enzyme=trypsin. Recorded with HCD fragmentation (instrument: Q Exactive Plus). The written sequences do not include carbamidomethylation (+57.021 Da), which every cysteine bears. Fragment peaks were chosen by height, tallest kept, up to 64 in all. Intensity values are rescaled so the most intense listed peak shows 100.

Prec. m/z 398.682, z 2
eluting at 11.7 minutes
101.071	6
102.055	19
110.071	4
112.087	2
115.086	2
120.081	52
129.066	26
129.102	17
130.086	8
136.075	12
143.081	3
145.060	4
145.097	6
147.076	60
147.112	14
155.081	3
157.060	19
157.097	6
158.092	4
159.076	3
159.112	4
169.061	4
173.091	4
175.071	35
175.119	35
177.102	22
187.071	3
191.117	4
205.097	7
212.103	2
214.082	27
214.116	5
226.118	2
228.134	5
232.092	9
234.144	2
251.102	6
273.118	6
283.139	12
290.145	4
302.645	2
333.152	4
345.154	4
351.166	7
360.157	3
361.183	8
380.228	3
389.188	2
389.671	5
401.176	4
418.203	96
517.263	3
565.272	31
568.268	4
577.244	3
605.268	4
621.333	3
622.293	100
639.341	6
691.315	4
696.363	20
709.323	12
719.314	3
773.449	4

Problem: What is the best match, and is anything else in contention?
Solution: SSGFGADR (prob. 0.99)

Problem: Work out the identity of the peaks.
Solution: y6+ = 622.293; y4+ = 418.203; a2+ = 147.076; immonium F = 120.081; b2+ = 175.071; y1+ = 175.119; y5+ = 565.272; b3-H2O+ = 214.082; GA internal = 129.066; GF-CO internal = 177.102; b2-H2O+ = 157.060; y7+ = 709.323; y5++ = 283.139; b3+ = 232.092; y3+ = 361.183; GF internal = 205.097; GA-CO internal = 101.071; y2-NH3+ = 273.118; y6-NH3+ = 605.268; SG internal = 145.060; y2+ = 290.145; y4-NH3+ = 401.176; y7-H2O+ = 691.315; GFGA internal = 333.152; y1-NH3+ = 158.092; AD-CO internal = 159.076; AD internal = 187.071; y6-H2O++ = 302.645; immonium R-NH3 = 112.087